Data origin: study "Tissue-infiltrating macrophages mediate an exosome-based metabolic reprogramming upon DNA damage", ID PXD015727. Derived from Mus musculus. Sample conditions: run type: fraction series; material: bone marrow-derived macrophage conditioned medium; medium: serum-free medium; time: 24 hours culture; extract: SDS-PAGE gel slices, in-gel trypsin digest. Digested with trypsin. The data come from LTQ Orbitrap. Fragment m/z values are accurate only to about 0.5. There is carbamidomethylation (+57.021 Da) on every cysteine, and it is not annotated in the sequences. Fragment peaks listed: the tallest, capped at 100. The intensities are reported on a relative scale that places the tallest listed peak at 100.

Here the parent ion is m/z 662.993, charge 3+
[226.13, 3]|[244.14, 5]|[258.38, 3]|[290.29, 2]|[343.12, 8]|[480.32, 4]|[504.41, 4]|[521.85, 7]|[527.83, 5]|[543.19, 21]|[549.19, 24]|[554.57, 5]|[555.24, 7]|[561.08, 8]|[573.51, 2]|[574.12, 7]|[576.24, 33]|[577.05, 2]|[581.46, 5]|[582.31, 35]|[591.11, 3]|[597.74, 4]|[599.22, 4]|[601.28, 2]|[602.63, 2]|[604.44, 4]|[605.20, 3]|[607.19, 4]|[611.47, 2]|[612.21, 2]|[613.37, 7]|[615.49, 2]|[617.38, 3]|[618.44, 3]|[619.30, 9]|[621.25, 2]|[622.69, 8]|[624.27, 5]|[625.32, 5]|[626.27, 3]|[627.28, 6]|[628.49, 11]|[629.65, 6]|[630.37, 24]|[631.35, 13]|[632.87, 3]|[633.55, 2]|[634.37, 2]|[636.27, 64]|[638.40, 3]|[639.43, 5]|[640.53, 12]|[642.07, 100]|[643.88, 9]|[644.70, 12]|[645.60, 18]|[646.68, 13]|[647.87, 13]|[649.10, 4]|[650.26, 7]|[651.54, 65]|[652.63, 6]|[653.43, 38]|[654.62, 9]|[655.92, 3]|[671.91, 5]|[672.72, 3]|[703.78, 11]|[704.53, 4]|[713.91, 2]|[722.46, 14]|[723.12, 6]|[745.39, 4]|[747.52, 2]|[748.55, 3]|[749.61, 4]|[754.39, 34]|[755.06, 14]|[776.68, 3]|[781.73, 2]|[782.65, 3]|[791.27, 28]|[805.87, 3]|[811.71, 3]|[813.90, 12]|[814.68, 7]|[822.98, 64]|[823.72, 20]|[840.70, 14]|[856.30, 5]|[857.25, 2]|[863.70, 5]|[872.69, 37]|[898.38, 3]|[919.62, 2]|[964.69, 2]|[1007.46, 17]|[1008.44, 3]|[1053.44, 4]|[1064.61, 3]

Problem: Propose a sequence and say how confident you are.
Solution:
* NEVHTM(+15.99)LGQSTEEIRAR	99%

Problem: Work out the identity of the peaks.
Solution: 244.14 = b2 | 343.12 = b3 | 480.32 = b4 | 549.19 = y14+++ | 582.31 = y15+++ | 630.37 = y11++ | 703.78 = y12++ | 754.39 = y13++ | 813.90 = y14-H2O++ | 822.98 = y14++ | 872.69 = y15++ | 898.38 = b8

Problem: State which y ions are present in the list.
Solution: y11, y12, y13, y14 and y15.

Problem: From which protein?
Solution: Apolipoprotein E (Apoe, P08226), residues 130 to 146.